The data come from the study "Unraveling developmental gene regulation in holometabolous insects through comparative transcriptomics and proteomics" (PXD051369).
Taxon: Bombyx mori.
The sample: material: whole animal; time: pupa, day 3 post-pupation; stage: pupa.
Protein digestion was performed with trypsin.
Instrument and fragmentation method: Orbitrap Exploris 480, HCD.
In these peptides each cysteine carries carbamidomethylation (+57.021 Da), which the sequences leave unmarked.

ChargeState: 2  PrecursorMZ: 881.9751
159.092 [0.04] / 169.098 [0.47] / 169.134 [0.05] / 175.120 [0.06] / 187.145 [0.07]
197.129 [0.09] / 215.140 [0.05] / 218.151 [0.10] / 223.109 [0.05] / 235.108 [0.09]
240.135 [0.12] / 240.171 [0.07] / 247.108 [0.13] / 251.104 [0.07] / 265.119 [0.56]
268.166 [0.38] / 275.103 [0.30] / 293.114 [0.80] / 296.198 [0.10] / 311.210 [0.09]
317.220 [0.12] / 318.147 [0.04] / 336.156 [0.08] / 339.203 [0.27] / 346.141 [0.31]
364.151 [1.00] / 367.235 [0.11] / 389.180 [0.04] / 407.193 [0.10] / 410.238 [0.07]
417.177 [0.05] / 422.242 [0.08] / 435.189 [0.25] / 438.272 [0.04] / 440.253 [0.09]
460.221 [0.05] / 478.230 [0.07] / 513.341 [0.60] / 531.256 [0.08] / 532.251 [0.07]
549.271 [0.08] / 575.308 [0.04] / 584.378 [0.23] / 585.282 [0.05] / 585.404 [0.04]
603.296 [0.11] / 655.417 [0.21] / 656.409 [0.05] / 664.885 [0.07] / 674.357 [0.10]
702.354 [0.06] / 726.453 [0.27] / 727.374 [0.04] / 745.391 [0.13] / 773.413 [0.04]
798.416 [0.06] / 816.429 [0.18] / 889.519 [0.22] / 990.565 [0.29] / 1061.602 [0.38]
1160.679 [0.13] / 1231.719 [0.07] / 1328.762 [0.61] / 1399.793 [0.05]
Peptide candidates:
* (ac)-SYAAPAVATYAAAPVVAK: 75%
* something else: 25%
Measured neutral mass: 1761.936 Da
Annotation: [(218.151, "y2"), (317.220, "y3"), (513.341, "y5"), (584.378, "y6"), (655.417, "y7"), (726.453, "y8"), (889.519, "y9"), (990.565, "y10"), (1061.602, "y11"), (1160.679, "y12"), (1231.719, "y13"), (1328.762, "y14"), (664.885, "y14++"), (1399.793, "y15"), (293.114, "b2"), (364.151, "b3"), (435.189, "b4"), (702.354, "b7"), (275.103, "b2-H2O"), (346.141, "b3-H2O"), (417.177, "b4-H2O"), (265.119, "a2"), (336.156, "a3"), (407.193, "a4"), (674.357, "a7"), (169.098, "int(AP)"), (169.134, "int(PV-CO)"), (197.129, "int(PV)"), (235.108, "int(YA)"), (240.135, "int(AAP)"), (268.166, "int(PAV)"), (296.198, "int(PVV)"), (339.203, "int(APAV)"), (367.235, "int(APVV)"), (440.253, "int(PAVAT)")]